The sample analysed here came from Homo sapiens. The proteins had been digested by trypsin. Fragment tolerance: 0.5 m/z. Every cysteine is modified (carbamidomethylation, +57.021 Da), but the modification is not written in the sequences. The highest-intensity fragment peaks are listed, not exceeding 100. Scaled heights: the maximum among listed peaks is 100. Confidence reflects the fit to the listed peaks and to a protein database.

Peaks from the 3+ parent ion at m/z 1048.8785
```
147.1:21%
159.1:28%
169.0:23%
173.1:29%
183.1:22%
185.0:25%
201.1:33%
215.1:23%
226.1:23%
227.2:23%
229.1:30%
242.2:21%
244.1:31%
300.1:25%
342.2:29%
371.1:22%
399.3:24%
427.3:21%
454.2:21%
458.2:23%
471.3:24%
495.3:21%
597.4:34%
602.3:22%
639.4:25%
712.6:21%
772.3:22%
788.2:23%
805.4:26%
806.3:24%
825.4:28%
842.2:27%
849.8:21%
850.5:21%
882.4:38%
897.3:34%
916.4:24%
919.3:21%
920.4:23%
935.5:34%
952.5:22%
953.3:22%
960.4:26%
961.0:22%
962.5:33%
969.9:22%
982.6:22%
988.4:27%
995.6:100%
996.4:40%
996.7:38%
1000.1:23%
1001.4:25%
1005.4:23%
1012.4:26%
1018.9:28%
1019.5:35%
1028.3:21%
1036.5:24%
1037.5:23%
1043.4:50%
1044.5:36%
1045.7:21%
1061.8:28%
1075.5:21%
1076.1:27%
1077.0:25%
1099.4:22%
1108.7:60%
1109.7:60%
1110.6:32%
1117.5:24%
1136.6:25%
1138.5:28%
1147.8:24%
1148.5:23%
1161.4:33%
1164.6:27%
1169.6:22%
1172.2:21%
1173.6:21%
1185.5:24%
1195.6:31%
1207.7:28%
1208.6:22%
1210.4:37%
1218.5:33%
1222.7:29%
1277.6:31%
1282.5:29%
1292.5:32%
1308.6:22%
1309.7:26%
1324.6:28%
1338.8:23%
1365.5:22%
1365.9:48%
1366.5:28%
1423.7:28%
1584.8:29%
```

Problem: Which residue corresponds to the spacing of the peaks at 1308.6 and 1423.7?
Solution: Taking the difference yields 115.1, in agreement with aspartate (D), residue mass 115.0.

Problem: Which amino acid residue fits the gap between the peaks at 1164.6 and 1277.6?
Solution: The peaks are 113.0 apart, matching leucine or isoleucine (L/I) with residue mass 113.1.

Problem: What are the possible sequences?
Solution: EYREKVETELQGVCDTVLGLLDSHLIK 0.98

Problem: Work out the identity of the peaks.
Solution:
147.1,y1
242.2,y2-H2O
597.4,y5
639.4,b10 2+
712.6,y13 2+ or y6
805.4,b6
825.4,y7
842.2,y15 2+
916.4,b7-H2O
962.5,b25 3+
969.9,b16 2+
995.6,y9
1018.9,b17 2+
1075.5,b18 2+
1108.7,y10
1136.6,a9
1164.6,b9
1207.7,y11
1208.6,y11 isotope
1277.6,b10
1308.6,y12
1423.7,y13

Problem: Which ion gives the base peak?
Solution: Ion y9 is the peak at m/z 995.6: the last 9 residues (GLLDSHLIK), charge 1+.

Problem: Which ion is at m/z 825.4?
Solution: m/z 825.4 is y7: the last 7 residues (LDSHLIK), charge 1+.

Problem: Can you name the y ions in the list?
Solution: y1, y5, y7, y9, y10, y11, y12, y13 and y15.

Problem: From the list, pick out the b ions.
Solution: b6, b9, b10, b16, b17, b18 and b25.